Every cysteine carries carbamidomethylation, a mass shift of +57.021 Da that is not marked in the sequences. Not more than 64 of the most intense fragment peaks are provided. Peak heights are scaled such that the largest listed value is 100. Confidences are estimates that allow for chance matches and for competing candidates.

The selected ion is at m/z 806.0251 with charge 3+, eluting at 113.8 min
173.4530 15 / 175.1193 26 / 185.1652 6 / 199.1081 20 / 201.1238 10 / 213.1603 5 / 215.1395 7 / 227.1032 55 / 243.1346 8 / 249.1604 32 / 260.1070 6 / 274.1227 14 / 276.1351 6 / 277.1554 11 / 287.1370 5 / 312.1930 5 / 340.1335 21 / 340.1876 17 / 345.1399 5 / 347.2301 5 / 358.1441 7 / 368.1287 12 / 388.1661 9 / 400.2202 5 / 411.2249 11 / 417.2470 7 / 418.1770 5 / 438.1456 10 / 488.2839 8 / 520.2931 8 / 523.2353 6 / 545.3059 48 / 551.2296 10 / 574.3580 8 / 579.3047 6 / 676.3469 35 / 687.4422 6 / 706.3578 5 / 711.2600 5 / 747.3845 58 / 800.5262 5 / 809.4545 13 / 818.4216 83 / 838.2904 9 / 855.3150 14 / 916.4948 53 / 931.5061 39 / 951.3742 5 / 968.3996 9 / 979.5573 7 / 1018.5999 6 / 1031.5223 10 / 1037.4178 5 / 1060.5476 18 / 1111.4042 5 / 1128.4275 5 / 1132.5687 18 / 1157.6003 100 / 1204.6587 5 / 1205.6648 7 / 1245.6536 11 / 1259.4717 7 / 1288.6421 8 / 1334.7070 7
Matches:
* LCNYCSGLCMPEIAAMGALER (99%)
Theoretical neutral mass: 2415.0514 Da
Bond coverage: 17 of 20
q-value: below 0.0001
Protein: Lysine 5,6-aminomutase alpha subunit (FN1863, Q8RHX7)
Residues: 233-253
Neutral mass: 2415.053 Da
Peak assignments: 175.1193 y1; 199.1081 int PE-CO; 215.1395 int EI-CO; 227.1032 int PE; 243.1346 int EI; 260.1070 int AMG; 274.1227 b2; 287.1370 y2-NH3; 340.1335 int MPE-H2O; 340.1876 int PEI; 358.1441 int MPE; 388.1661 b3; 400.2202 y3-NH3; 411.2249 int PEIA; 417.2470 y3; 418.1770 int CSGL; 438.1456 int CNY; 488.2839 y4; 523.2353 a4; 545.3059 y5; 551.2296 b4; 579.3047 y11++; 676.3469 y6; 711.2600 b5; 747.3845 y7; 818.4216 y8; 838.2904 b7-NH3; 855.3150 b7; 931.5061 y9; 951.3742 b8-NH3; 968.3996 b8; 1060.5476 y10; 1111.4042 b9-NH3; 1128.4275 b9; 1157.6003 y11; 1259.4717 b10; 1288.6421 y12

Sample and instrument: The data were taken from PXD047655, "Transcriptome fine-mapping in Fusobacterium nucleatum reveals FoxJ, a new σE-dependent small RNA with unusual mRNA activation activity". The sample originates from Fusobacterium nucleatum subsp. nucleatum ATCC 23726. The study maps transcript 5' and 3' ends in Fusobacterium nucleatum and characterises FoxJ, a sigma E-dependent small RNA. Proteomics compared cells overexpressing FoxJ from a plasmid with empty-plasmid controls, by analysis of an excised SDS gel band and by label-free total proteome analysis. Recorded for this sample: strain: ATCC 23726; material: cells; genome: NZ_CP028109.1. Digest: trypsin. How were the spectra acquired? On Orbitrap Fusion, using HCD.